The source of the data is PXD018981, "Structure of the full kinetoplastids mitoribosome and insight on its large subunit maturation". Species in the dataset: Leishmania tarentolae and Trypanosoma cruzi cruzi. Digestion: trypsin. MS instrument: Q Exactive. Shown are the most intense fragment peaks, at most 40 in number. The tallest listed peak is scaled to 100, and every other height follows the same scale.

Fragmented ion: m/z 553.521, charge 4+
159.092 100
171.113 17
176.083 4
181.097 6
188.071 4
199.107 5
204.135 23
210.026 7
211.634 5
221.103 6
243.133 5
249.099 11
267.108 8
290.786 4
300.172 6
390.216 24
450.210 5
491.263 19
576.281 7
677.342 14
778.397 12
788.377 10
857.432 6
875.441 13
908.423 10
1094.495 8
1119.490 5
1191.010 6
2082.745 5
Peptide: EHDQREIWLEPTWTWGK
Conf.: secure, 99%
Modifications: none
Elemental formula: C102H143N27O29
Bond coverage: 9 of 16
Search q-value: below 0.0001
Taxon: Leishmania tarentolae
Neutral mass: 2210.055 Da
Order not shown by the fragments: E1-H2, D3-I7, L9-E10, G16-K17
Ion assignments: immonium W at 159.092 | y3 at 390.216 | y2 at 204.135 | y4 at 491.263 | int. PT-CO at 171.113 | y5 at 677.342 | y7 at 875.441 | y6 at 778.397 | b2-H2O at 249.099 | b7 at 908.423 | b2 at 267.108 | b8 at 1094.495 | y7-H2O at 857.432 | int. IW at 300.172 | int. PT-H2O at 181.097 | int. PT at 199.107 | int. EI at 243.133